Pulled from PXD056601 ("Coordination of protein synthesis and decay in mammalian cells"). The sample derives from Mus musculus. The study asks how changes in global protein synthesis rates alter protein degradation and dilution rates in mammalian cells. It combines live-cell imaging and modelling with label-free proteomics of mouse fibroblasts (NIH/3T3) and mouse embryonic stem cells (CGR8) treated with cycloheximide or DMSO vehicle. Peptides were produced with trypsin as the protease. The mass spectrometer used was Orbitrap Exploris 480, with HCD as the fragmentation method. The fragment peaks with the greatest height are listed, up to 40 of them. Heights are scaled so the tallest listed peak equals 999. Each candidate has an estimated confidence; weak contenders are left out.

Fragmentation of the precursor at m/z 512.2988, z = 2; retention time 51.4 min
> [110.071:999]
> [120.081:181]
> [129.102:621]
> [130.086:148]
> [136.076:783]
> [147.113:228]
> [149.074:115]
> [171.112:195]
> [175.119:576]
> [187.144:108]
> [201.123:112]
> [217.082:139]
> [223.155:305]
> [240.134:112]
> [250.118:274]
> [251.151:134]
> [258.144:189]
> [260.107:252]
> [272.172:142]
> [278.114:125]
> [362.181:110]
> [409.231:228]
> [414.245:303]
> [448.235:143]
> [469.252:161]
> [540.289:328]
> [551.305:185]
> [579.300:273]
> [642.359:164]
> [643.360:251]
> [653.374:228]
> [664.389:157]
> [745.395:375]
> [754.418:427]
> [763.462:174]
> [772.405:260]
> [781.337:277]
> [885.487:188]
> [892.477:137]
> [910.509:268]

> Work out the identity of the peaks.
147.113 [y_1+ +K]; 469.252 [y_4+ +GHQ]; 540.289 [y_5+ +A]; 653.374 [y_6+ +L]; 754.418 [y_7+ +T]; 910.509 [y_9+ +GV]; 171.112 [b_2+ +IG]; 129.102 [y_1-H2O+]; 130.086 [y_1-NH3+]; 258.144 [y_2-NH3+]; 110.071 [imm. H]

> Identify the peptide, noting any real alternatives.
IGVTLAGHQK
Probability: 0.99

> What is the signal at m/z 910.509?
Ion: y_9+. m/z: 910.509. Corresponds to the last 9 residues (GVTLAGHQK), charge 1+.